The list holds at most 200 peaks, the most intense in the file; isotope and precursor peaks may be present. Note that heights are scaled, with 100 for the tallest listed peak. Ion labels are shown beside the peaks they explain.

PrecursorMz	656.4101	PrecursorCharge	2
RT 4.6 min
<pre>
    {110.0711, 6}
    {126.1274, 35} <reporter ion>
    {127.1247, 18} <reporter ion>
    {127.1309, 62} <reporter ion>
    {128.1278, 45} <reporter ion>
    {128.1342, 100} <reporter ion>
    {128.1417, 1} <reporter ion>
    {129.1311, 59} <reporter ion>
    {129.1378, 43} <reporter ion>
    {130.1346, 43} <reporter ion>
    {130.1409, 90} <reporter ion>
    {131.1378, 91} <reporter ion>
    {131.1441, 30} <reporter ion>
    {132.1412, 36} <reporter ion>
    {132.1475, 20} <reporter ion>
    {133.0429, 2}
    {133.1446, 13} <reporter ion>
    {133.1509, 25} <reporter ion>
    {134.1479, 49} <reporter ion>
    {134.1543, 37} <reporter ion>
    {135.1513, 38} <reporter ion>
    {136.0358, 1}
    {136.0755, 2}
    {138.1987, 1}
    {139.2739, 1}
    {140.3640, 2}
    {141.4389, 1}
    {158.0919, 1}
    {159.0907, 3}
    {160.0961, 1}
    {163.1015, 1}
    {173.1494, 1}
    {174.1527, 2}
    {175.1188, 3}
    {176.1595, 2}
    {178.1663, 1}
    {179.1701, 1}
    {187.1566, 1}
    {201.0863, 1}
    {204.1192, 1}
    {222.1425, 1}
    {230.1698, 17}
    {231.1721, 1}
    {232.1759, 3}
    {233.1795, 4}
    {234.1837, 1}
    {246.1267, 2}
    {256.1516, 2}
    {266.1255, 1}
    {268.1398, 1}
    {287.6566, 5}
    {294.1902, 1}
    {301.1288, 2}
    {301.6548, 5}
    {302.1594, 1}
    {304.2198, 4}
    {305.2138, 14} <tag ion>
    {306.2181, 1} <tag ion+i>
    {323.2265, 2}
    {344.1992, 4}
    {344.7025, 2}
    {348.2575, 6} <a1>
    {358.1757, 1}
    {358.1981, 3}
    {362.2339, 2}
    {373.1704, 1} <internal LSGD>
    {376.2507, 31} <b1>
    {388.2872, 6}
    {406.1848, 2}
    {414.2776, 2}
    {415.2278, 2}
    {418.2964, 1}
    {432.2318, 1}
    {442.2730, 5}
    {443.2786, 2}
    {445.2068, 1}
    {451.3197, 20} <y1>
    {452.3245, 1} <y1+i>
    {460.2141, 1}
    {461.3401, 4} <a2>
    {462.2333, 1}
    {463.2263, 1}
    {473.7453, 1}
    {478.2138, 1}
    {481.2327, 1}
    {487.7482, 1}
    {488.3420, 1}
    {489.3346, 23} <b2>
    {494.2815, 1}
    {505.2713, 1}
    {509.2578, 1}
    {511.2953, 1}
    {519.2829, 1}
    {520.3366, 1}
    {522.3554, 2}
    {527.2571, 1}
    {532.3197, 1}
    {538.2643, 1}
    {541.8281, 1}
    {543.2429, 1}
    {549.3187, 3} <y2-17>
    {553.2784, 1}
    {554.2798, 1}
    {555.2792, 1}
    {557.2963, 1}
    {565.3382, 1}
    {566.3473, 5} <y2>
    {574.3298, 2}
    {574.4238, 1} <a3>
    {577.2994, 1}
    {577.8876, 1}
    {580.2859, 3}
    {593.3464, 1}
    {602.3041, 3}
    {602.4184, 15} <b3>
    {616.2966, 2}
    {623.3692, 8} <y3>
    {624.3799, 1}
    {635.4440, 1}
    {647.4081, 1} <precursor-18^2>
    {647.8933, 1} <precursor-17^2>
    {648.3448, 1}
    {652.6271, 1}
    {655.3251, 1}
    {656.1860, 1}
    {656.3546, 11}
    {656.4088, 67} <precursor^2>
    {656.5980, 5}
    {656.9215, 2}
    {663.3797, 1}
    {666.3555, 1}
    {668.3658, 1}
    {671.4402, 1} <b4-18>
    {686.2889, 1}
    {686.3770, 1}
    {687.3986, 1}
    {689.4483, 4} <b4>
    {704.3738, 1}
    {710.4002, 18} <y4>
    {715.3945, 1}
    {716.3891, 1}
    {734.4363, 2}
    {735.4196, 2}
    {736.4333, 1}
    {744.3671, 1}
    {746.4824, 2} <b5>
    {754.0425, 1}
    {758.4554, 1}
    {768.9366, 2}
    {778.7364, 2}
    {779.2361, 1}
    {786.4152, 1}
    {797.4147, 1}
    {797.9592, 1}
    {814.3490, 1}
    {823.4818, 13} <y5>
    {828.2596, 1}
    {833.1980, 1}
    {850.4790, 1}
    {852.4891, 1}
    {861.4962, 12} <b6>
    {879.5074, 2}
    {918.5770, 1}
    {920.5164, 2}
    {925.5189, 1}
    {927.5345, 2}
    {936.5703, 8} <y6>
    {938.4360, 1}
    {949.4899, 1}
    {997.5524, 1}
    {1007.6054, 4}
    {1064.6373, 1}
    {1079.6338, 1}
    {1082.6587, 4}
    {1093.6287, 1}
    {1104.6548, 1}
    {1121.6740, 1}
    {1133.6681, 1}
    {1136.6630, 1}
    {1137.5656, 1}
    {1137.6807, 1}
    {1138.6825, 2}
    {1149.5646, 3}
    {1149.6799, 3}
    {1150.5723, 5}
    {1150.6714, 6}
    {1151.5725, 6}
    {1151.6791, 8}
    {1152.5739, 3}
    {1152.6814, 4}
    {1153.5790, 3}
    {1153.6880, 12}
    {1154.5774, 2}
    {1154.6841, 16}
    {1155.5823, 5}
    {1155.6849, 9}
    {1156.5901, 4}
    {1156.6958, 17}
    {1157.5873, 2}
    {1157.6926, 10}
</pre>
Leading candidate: [TMTpro]-AILSGDK[TMTpro], very high, 99%
Modified residues: a TMTpro tag on the N-terminus and a TMTpro tag on K7; Calculated mass: 1310.8055 Da; Mass error: +0.1 ppm; Matched intensity: 75%; Bonds covered: 6 of 6; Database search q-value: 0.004; From protein: Heat shock cognate 71 kDa protein (HSPA8, P11142); Location: 378-384; Taxon: Homo sapiens

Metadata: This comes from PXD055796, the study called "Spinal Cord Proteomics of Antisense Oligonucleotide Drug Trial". Biological source: Homo sapiens. Sample details: run type: fraction series; material: spinal cord tissue; extract: high-pH reversed-phase peptide fraction; fraction: 05. The digesting enzyme was trypsin. Instrument = Orbitrap Astral; fragmentation = HCD.